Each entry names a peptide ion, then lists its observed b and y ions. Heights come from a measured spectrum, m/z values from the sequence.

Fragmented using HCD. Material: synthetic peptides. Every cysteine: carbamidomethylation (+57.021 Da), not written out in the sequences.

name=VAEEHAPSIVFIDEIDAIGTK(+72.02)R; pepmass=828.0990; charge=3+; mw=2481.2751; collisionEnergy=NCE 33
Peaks
mass_to_charge 533.30, rel_int 1000, id y_4
mass_to_charge 832.45, rel_int 871, id y_7
mass_to_charge 1033.53, rel_int 712, id b_10
mass_to_charge 1189.61, rel_int 524, id y_10
mass_to_charge 717.43, rel_int 492, id y_6
mass_to_charge 934.46, rel_int 451, id b_9
mass_to_charge 637.29, rel_int 444, id b_6
mass_to_charge 646.39, rel_int 396, id y_5
mass_to_charge 1180.60, rel_int 341, id b_11
mass_to_charge 175.12, rel_int 324, id y_1
mass_to_charge 945.54, rel_int 310, id y_8
mass_to_charge 1074.58, rel_int 198, id y_9
mass_to_charge 476.28, rel_int 155, id y_3
mass_to_charge 517.27, rel_int 125, id b_10 2+
mass_to_charge 590.80, rel_int 113, id b_11 2+
mass_to_charge 1293.68, rel_int 104, id b_12
mass_to_charge 566.26, rel_int 93, id b_5
mass_to_charge 300.16, rel_int 91, id b_3
mass_to_charge 467.74, rel_int 91, id b_9 2+
mass_to_charge 821.38, rel_int 83, id b_8
mass_to_charge 1302.69, rel_int 79, id y_11
mass_to_charge 704.86, rel_int 79, id b_13 2+
mass_to_charge 375.24, rel_int 72, id y_2
mass_to_charge 171.11, rel_int 71, id b_2
mass_to_charge 1449.76, rel_int 67, id y_12
mass_to_charge 1537.75, rel_int 58, id b_14
mass_to_charge 1408.71, rel_int 43, id b_13
mass_to_charge 429.20, rel_int 39, id b_4
//

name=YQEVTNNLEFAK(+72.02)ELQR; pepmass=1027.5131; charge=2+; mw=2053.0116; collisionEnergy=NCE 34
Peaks
mass_to_charge 292.13, rel_int 1000, id b_2
mass_to_charge 1534.79, rel_int 781, id y_12
mass_to_charge 1092.57, rel_int 759, id y_8
mass_to_charge 175.12, rel_int 678, id y_1
mass_to_charge 963.53, rel_int 654, id y_7
mass_to_charge 421.17, rel_int 570, id b_3
mass_to_charge 1205.65, rel_int 473, id y_9
mass_to_charge 1319.70, rel_int 408, id y_10
mass_to_charge 1433.74, rel_int 405, id y_11
mass_to_charge 416.26, rel_int 363, id y_3
mass_to_charge 816.46, rel_int 276, id y_6
mass_to_charge 745.42, rel_int 244, id y_5
mass_to_charge 545.30, rel_int 212, id y_4
mass_to_charge 1633.85, rel_int 193, id y_13
mass_to_charge 303.18, rel_int 177, id y_2
mass_to_charge 1762.90, rel_int 135, id y_14
//

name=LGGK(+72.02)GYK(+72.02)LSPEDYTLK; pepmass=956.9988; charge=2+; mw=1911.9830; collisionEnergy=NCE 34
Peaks
mass_to_charge 952.46, rel_int 1000, id y_8
mass_to_charge 865.43, rel_int 923, id y_7
mass_to_charge 1065.55, rel_int 625, id y_9
mass_to_charge 1485.75, rel_int 402, id y_12
mass_to_charge 524.31, rel_int 363, id y_4
mass_to_charge 1265.66, rel_int 345, id y_10
mass_to_charge 361.24, rel_int 279, id y_3
mass_to_charge 147.11, rel_int 234, id y_1
mass_to_charge 428.25, rel_int 205, id b_4
mass_to_charge 639.33, rel_int 204, id y_5
mass_to_charge 260.20, rel_int 174, id y_2
mass_to_charge 171.11, rel_int 126, id b_2
mass_to_charge 1428.73, rel_int 122, id y_11
mass_to_charge 848.45, rel_int 112, id b_7
mass_to_charge 485.27, rel_int 94, id b_5
mass_to_charge 648.34, rel_int 94, id b_6
mass_to_charge 1048.57, rel_int 70, id b_9
mass_to_charge 961.54, rel_int 46, id b_8
mass_to_charge 768.38, rel_int 45, id y_6
mass_to_charge 228.13, rel_int 44, id b_3
//

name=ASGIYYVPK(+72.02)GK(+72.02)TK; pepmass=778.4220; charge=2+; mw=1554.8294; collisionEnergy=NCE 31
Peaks
mass_to_charge 802.47, rel_int 1000, id y_6
mass_to_charge 901.54, rel_int 304, id y_7
mass_to_charge 1227.66, rel_int 220, id y_9
mass_to_charge 1064.60, rel_int 168, id y_8
mass_to_charge 329.18, rel_int 138, id b_4
mass_to_charge 216.10, rel_int 116, id b_3
mass_to_charge 505.30, rel_int 93, id y_4
mass_to_charge 492.25, rel_int 61, id b_5
mass_to_charge 655.31, rel_int 50, id b_6
mass_to_charge 147.11, rel_int 46, id y_1
mass_to_charge 448.28, rel_int 43, id y_3
mass_to_charge 705.41, rel_int 37, id y_5
mass_to_charge 401.74, rel_int 28, id y_6 2+
mass_to_charge 248.16, rel_int 18, id y_2
mass_to_charge 159.08, rel_int 17, id b_2
mass_to_charge 1108.57, rel_int 5, id b_10
mass_to_charge 699.39, rel_int 5, id y_11 2+
mass_to_charge 654.85, rel_int 4, id b_11 2+
mass_to_charge 1340.75, rel_int 2, id y_10
mass_to_charge 451.27, rel_int 2, id y_7 2+
mass_to_charge 1409.73, rel_int 2, id b_12
mass_to_charge 1397.77, rel_int 1, id y_11
//

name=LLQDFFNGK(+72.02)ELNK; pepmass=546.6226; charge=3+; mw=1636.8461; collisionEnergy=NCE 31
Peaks
mass_to_charge 147.11, rel_int 1000, id y_1
mass_to_charge 261.16, rel_int 820, id y_2
mass_to_charge 503.28, rel_int 747, id y_4
mass_to_charge 760.42, rel_int 684, id y_6
mass_to_charge 227.18, rel_int 478, id b_2
mass_to_charge 874.46, rel_int 423, id y_7
mass_to_charge 706.35, rel_int 372, id y_11 2+
mass_to_charge 374.24, rel_int 356, id y_3
mass_to_charge 470.26, rel_int 332, id b_4
mass_to_charge 703.40, rel_int 270, id y_5
mass_to_charge 617.33, rel_int 225, id b_5
mass_to_charge 355.23, rel_int 145, id b_3
mass_to_charge 352.20, rel_int 111, id y_5 2+
mass_to_charge 935.46, rel_int 82, id b_8
mass_to_charge 380.71, rel_int 79, id y_6 2+
mass_to_charge 1021.53, rel_int 61, id y_8
mass_to_charge 764.40, rel_int 57, id b_6
mass_to_charge 437.74, rel_int 26, id y_7 2+
mass_to_charge 568.29, rel_int 21, id b_9 2+
mass_to_charge 1168.60, rel_int 20, id y_9
mass_to_charge 878.44, rel_int 16, id b_7
mass_to_charge 187.62, rel_int 12, id y_3 2+
mass_to_charge 1283.63, rel_int 6, id y_10
//

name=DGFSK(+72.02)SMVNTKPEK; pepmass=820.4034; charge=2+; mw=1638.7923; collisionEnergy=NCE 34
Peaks
mass_to_charge 1033.53, rel_int 1000, id y_9
mass_to_charge 373.21, rel_int 949, id y_3
mass_to_charge 716.39, rel_int 349, id y_6
mass_to_charge 946.50, rel_int 323, id y_8
mass_to_charge 1320.68, rel_int 262, id y_11
mass_to_charge 320.12, rel_int 261, id b_3
mass_to_charge 815.46, rel_int 252, id y_7
mass_to_charge 1233.65, rel_int 218, id y_10
mass_to_charge 501.30, rel_int 213, id y_4
mass_to_charge 147.11, rel_int 138, id y_1
mass_to_charge 602.35, rel_int 135, id y_5
mass_to_charge 407.16, rel_int 121, id b_4
mass_to_charge 660.85, rel_int 109, id y_11 2+
mass_to_charge 276.16, rel_int 90, id y_2
mass_to_charge 617.33, rel_int 68, id y_10 2+
mass_to_charge 924.41, rel_int 46, id b_8
mass_to_charge 694.30, rel_int 41, id b_6
mass_to_charge 173.06, rel_int 40, id b_2
mass_to_charge 762.89, rel_int 36, id y_13 2+
mass_to_charge 825.34, rel_int 34, id b_7
mass_to_charge 607.27, rel_int 29, id b_5
mass_to_charge 734.38, rel_int 29, id y_12 2+
//

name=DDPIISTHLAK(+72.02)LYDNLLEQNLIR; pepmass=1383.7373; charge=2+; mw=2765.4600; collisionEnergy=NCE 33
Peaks
mass_to_charge 1774.97, rel_int 1000, id y_14
mass_to_charge 328.11, rel_int 888, id b_3
mass_to_charge 1112.64, rel_int 836, id y_9
mass_to_charge 1503.82, rel_int 749, id y_12
mass_to_charge 1390.73, rel_int 585, id y_11
mass_to_charge 441.20, rel_int 583, id b_4
mass_to_charge 1227.67, rel_int 474, id y_10
mass_to_charge 1703.93, rel_int 472, id y_13
mass_to_charge 1888.05, rel_int 461, id y_15
mass_to_charge 175.12, rel_int 427, id y_1
mass_to_charge 1268.71, rel_int 384, id y_21 2+
mass_to_charge 992.50, rel_int 341, id b_9
mass_to_charge 554.28, rel_int 323, id b_5
mass_to_charge 643.39, rel_int 308, id y_5
mass_to_charge 879.42, rel_int 271, id b_8
mass_to_charge 772.43, rel_int 240, id y_6
mass_to_charge 1063.54, rel_int 236, id b_10
mass_to_charge 1263.66, rel_int 235, id b_11
mass_to_charge 1013.06, rel_int 188, id y_16 2+
mass_to_charge 515.33, rel_int 188, id y_4
mass_to_charge 885.52, rel_int 144, id y_7
mass_to_charge 1163.64, rel_int 133, id y_19 2+
mass_to_charge 288.20, rel_int 130, id y_2
mass_to_charge 1376.74, rel_int 80, id b_12
mass_to_charge 401.29, rel_int 77, id y_3
//

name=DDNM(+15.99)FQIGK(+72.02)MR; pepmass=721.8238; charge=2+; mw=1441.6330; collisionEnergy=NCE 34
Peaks
mass_to_charge 563.30, rel_int 1000, id y_4
mass_to_charge 676.38, rel_int 682, id y_5
mass_to_charge 951.51, rel_int 598, id y_7
mass_to_charge 804.44, rel_int 585, id y_6
mass_to_charge 492.14, rel_int 233, id b_4
mass_to_charge 345.10, rel_int 227, id b_3
mass_to_charge 175.12, rel_int 164, id y_1
mass_to_charge 306.16, rel_int 163, id y_2
mass_to_charge 506.28, rel_int 88, id y_3
mass_to_charge 231.06, rel_int 77, id b_2
mass_to_charge 1098.54, rel_int 46, id y_8
mass_to_charge 639.21, rel_int 42, id b_5
mass_to_charge 767.27, rel_int 22, id b_6
mass_to_charge 664.31, rel_int 10, id y_10 2+
mass_to_charge 1212.59, rel_int 9, id y_9
//

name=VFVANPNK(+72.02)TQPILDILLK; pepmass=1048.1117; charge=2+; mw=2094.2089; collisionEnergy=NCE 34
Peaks
mass_to_charge 247.14, rel_int 1000, id b_2
mass_to_charge 924.61, rel_int 746, id y_8
mass_to_charge 1564.93, rel_int 520, id y_13
mass_to_charge 346.21, rel_int 430, id b_3
mass_to_charge 1153.72, rel_int 379, id y_10
mass_to_charge 373.28, rel_int 180, id y_3
mass_to_charge 260.20, rel_int 173, id y_2
mass_to_charge 714.48, rel_int 171, id y_6
mass_to_charge 486.36, rel_int 167, id y_4
mass_to_charge 1052.67, rel_int 150, id y_9
mass_to_charge 147.11, rel_int 149, id y_1
mass_to_charge 1353.84, rel_int 137, id y_11
mass_to_charge 782.97, rel_int 133, id y_13 2+
mass_to_charge 601.39, rel_int 128, id y_5
mass_to_charge 417.25, rel_int 115, id b_4
mass_to_charge 531.29, rel_int 100, id b_5
mass_to_charge 1467.88, rel_int 87, id y_12
mass_to_charge 1678.97, rel_int 81, id y_14
mass_to_charge 1750.01, rel_int 35, id y_15
mass_to_charge 827.56, rel_int 25, id y_7
mass_to_charge 942.50, rel_int 20, id b_8
mass_to_charge 1171.61, rel_int 20, id b_10
mass_to_charge 1043.55, rel_int 17, id b_9
mass_to_charge 742.39, rel_int 15, id b_7
//